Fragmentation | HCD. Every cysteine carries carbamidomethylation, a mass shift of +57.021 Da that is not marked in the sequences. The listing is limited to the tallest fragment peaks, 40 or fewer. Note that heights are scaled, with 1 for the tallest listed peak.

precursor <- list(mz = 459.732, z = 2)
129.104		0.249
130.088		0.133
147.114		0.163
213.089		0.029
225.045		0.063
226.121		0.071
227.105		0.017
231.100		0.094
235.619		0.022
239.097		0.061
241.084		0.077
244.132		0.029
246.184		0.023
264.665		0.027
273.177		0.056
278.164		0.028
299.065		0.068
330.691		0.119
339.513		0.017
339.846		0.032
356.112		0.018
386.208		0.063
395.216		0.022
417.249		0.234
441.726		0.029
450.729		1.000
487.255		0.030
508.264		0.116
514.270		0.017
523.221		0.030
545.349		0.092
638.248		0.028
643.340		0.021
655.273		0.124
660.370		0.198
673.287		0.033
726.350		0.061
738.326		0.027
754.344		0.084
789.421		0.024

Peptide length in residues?
8 residues.

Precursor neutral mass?
Computed: 917.449 Da. Method: (m/z − 1.00728) × 2.

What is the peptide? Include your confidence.
EEDKGNVK
Confidence in the match: 0.99

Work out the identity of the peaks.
[(147.114, "y1 +K"), (246.184, "y2 +V"), (417.249, "y4 +GN"), (545.349, "y5 +K"), (273.177, "y5++"), (660.370, "y6 +D"), (330.691, "y6++"), (789.421, "y7 +E"), (395.216, "y7++"), (673.287, "b6"), (129.104, "y1-H2O"), (130.088, "y1-NH3"), (264.665, "y5-NH3++"), (643.340, "y6-NH3"), (386.208, "y7-H2O++"), (241.084, "b2-H2O"), (356.112, "b3-H2O"), (655.273, "b6-H2O"), (754.344, "b7-H2O"), (231.100, "a2"), (450.729, "precursor-H2O++"), (244.132, "int(DK)")]

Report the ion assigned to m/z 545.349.
At m/z 545.349: y5, corresponding to the last 5 residues (KGNVK), charge 1+.

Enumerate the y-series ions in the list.
y1, y2, y4, y5, y6 and y7.

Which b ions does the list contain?
b6.

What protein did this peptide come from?
Protein FRG1 (FRG1, Q14331), residues 196 to 203.